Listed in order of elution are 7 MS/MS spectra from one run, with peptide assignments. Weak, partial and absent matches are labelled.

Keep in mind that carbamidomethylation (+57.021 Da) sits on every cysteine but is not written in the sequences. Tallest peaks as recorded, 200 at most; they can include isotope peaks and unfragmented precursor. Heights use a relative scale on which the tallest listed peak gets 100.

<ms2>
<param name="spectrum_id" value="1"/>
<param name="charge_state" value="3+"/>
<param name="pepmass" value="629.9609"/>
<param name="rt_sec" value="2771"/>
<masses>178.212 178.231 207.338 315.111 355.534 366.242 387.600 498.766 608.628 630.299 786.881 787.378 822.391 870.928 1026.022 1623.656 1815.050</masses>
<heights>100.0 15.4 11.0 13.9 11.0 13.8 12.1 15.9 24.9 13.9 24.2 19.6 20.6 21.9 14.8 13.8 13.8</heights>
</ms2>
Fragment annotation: y(7)++ = 498.77, parent-CH4SO+++ = 608.63, y(12)++ = 786.88, y(12)++ isotope = 787.38, y(13)++ = 822.39, y(14)++ = 870.93
Assignment: M[+15.9949]PASSWTDHK[+114.0429]EALER (0.90)

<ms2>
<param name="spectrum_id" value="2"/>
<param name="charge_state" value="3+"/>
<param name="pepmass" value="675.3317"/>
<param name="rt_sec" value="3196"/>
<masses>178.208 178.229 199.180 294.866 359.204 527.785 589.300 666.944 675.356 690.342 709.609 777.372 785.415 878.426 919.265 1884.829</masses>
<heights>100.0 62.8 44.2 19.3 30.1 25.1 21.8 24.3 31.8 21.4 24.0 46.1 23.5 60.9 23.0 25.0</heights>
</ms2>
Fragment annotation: a(2) = 199.18, y(3) = 359.20, y(5) = 589.30, y(6) = 690.34, y(7) = 777.37, y(8) = 878.43
Assignment: LLCGK[+114.0429]ETMVTSTTEPSR (0.90)

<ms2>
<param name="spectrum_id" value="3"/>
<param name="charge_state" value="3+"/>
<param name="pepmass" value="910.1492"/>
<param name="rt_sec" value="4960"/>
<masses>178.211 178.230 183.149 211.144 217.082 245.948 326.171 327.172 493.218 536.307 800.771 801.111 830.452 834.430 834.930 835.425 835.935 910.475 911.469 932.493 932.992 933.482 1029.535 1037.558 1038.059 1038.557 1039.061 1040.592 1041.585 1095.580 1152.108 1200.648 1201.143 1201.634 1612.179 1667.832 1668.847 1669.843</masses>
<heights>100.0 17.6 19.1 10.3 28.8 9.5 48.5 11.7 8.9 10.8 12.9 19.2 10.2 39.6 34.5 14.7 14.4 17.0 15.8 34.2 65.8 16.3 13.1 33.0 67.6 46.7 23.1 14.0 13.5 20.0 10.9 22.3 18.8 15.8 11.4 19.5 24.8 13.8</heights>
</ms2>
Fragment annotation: b(2) = 217.08, PLD internal = 326.17, PLD internal isotope = 327.17, PLDPL internal = 536.31, y(5) = 830.45, y(13)++ = 834.43, y(13)++ isotope = 834.93, y(13)++ 2nd isotope = 835.43, y(15)++ = 932.49, y(15)++ isotope = 932.99, y(17)++ = 1037.56, y(17)++ isotope = 1038.06, y(17)++ 2nd isotope = 1038.56, y(17)++ 3rd isotope = 1039.06, y(7) = 1040.59, y(13) = 1667.83, y(13) isotope = 1668.85, y(13) 2nd isotope = 1669.84
Assignment: SELPLDPLPVPTEEGNPLLK[+114.0429]HYR (0.90)

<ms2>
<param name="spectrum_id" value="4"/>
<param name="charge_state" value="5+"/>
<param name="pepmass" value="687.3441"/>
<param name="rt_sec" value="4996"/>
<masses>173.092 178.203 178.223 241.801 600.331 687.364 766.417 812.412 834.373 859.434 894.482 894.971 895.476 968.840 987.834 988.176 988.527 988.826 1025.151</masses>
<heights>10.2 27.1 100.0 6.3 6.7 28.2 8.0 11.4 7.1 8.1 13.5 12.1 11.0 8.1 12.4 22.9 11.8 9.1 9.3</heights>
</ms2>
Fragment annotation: y(7) = 812.41, y(15)++ = 859.43, y(8)-NH3 = 894.48, b(17)++ = 988.53
Assignment: K[+114.0429]NGTCCIADLGLAVKFISDTNEVDIPPNTR (0.35) / KNGTCCIADLGLAVK[+114.0429]FISDTNEVDIPPNTR (0.20)

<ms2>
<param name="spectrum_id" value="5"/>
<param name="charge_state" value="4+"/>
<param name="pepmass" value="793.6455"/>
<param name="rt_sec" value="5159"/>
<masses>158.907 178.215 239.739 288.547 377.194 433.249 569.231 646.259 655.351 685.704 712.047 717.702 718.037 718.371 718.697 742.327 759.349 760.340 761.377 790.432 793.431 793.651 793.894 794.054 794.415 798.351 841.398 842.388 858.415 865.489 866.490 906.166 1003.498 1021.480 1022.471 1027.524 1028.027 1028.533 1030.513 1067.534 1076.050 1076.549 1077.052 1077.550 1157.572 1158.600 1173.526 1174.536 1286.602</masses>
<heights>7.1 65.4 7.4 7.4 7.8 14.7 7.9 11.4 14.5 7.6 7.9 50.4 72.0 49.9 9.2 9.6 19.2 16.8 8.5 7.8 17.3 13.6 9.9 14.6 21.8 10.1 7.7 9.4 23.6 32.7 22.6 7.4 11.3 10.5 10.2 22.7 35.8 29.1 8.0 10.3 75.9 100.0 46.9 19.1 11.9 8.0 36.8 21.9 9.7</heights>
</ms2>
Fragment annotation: y(6)++ = 433.25, b(6) = 646.26, y(4) = 655.35, y(17)+++ = 717.70, y(17)+++ isotope = 718.04, y(17)+++ 2nd isotope = 718.37, b(7)-NH3 = 742.33, b(7) = 759.35, parent++++ = 793.65, b(8)-NH3 = 841.40, b(8) = 858.42, y(6) = 865.49, y(6) isotope = 866.49, b(9) = 1021.48, y(16)++ = 1027.52, y(16)++ isotope = 1028.03, y(16)++ 2nd isotope = 1028.53, y(17)-NH3++ = 1067.53, y(17)++ = 1076.05, y(17)++ isotope = 1076.55, y(17)++ 2nd isotope = 1077.05, y(17)++ 3rd isotope = 1077.55, y(18)++ = 1157.57
Assignment: VGNCTNIVYPPCDVQTFLDIPLHEK[+114.0429]K (0.85)

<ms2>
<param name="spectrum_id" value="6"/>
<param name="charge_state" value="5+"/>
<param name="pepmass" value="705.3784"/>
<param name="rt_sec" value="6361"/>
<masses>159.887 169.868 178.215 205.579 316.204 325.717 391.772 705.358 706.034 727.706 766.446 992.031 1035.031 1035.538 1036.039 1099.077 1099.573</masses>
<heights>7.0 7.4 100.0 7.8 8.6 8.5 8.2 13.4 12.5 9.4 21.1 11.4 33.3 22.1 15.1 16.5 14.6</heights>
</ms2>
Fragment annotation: b(6) = 766.45, y(18)++ = 1035.03, y(18)++ isotope = 1035.54, y(18)++ 2nd isotope = 1036.04, y(19)++ = 1099.08, y(19)++ isotope = 1099.57
Assignment: K[+114.0429]VVDPIVSNFLQSFETAIEHNKEVEPLLGR (0.60)

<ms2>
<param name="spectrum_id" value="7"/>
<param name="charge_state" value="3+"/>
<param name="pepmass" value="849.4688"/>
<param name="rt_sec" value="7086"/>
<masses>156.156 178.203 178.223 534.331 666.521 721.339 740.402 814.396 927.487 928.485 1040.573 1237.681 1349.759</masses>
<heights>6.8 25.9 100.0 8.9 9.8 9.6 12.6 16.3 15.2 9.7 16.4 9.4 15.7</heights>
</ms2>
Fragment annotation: y(6) = 814.40, y(7) = 927.49, y(7) isotope = 928.49, y(8) = 1040.57, y(11) = 1349.76
Assignment: EVQTPK[+114.0429]WITPVLLLIDFYEK (0.60)

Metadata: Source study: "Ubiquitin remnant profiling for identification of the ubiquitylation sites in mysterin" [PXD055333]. The sample derives from Homo sapiens. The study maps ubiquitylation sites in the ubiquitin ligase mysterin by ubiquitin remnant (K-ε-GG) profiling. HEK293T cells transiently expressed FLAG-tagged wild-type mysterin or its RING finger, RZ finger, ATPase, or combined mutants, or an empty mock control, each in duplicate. Recorded for this sample: strain: HEK293T; material: cells; genotype: mysterin RING finger and RZ finger mutant (H4014N/H4509A) overexpression; extract: K-ε-GG ubiquitin remnant peptide enrichment. Digestion of the proteins employed trypsin. Spectra from Orbitrap Fusion Lumos, fragmentation method HCD.